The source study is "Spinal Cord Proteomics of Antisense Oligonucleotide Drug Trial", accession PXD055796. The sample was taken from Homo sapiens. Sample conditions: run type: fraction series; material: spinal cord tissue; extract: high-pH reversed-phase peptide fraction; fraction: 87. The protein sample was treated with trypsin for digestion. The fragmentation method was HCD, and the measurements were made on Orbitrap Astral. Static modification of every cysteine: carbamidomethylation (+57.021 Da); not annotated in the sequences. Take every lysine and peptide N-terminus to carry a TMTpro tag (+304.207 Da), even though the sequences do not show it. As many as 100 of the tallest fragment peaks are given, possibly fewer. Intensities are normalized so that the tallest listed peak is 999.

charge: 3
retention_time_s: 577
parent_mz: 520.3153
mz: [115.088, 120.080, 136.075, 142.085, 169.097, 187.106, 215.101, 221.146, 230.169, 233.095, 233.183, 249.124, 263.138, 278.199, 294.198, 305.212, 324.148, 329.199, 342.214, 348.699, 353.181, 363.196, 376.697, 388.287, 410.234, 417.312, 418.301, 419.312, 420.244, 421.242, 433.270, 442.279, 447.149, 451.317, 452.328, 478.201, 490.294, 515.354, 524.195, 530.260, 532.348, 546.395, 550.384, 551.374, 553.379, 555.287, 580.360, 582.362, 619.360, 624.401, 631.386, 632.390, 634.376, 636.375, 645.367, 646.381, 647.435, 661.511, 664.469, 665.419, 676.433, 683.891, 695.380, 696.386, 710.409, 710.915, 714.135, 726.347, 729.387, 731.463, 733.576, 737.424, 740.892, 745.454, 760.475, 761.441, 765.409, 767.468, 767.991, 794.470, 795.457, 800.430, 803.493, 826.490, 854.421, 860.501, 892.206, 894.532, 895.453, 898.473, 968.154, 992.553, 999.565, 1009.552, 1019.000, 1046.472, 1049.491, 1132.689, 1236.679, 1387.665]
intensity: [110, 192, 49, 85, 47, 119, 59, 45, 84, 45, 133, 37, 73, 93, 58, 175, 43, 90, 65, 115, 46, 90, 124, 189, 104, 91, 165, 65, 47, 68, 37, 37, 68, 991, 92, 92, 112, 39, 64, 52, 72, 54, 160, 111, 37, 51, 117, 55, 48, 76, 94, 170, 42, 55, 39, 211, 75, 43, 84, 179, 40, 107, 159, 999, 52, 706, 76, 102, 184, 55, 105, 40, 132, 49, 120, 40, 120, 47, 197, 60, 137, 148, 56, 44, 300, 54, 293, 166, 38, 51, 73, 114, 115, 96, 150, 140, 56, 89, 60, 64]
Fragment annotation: 451.317 is y1; 550.384 is y2; 665.419 is y3; 418.301 is b1; 696.386 is b3; 795.457 is b4; 894.532 is b5; 1009.552 is b6; 767.468 is a4; 136.075 is immonium Y; 305.212 is whole tag
Sequences that fit:
1) LYDVVDVK (confidence 0.99)
Mods: only the fixed ones
Error: -1.5 ppm
Explained intensity: 27%
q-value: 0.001
Protein: Ganglioside-induced differentiation-associated protein 2 (GDAP2, Q9NXN4)
Protein positions: 409-416
Protein's organism: Homo sapiens
Order not shown by the fragments: Y2-D3